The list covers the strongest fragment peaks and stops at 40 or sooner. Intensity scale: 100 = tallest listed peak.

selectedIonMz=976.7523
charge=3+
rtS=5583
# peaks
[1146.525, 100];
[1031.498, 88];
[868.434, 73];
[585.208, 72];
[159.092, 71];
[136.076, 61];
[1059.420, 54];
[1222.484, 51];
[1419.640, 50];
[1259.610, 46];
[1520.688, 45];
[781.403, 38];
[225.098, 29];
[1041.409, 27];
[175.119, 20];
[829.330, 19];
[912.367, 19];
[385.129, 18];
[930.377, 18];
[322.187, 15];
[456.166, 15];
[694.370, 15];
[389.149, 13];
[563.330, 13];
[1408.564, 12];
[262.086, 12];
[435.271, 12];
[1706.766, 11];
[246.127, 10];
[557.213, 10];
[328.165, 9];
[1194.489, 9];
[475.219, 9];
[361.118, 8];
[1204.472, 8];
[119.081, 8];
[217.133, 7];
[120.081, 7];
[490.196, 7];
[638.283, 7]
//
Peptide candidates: {"SHC[Carbamidomethyl]AEPFTEYWTC[Carbamidomethyl]LDYSSMQLFR": "confident"}
Modifications: carbamidomethylation on C3 and carbamidomethylation on C13; Precursor error: -0.1 ppm; Order not shown by the fragments: S1-H2, P6-F7
Interpreted peaks: [(120.081, "imm(F)"), (136.076, "imm(Y)"), (159.092, "imm(W)"), (175.119, "y1"), (225.098, "b2"), (262.086, "int TC[Carbamidomethyl]"), (322.187, "y2"), (361.118, "int C[Carbamidomethyl]AE"), (385.129, "b3"), (389.149, "int C[Carbamidomethyl]LD"), (435.271, "y3"), (456.166, "b4"), (475.219, "int EPFT"), (490.196, "int TC[Carbamidomethyl]LD"), (557.213, "a5"), (563.330, "y4"), (585.208, "b5"), (638.283, "int PFTEY"), (694.370, "y5"), (781.403, "y6"), (829.330, "b7"), (868.434, "y7"), (912.367, "b8-H2O"), (930.377, "b8"), (1031.498, "y8"), (1041.409, "b9-H2O"), (1059.420, "b9"), (1146.525, "y9"), (1194.489, "a10"), (1204.472, "b10-H2O"), (1222.484, "b10"), (1259.610, "y10"), (1408.564, "b11"), (1419.640, "y11"), (1520.688, "y12"), (1706.766, "y13")]

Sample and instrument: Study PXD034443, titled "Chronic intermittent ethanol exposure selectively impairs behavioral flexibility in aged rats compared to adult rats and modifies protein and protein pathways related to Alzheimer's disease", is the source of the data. The biological material was derived from Rattus norvegicus. Sample conditions: material: hippocampus; time: young adult (8 weeks old at start); tmt mix: ethanol gavage and water gavage rats; fraction: 23. Enzyme used for proteolysis: trypsin. What were the spectra measured on? Q Exactive HF.